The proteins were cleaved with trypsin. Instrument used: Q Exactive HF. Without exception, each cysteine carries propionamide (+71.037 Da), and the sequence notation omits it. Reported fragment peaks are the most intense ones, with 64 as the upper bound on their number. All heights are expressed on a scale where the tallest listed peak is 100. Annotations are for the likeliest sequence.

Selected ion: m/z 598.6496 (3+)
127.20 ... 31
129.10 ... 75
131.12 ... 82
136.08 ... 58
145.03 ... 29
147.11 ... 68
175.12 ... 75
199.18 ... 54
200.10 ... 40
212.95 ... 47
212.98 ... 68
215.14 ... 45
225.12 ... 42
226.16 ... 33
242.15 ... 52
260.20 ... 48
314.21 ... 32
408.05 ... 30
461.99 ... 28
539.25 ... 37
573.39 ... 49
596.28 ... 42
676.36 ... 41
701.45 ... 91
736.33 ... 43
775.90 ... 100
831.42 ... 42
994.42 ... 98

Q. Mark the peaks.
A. 147.11: y1; 260.20: y2; 573.39: y5; 701.45: y6; 226.16: b2; 736.33: b6; 994.42: b8; 129.10: y1-H2O; 775.90: y13-H2O²⁺; 314.21: int(SIL)

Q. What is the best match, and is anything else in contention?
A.
* KPTFM[+15.9949]DEEVQSILIK (99%)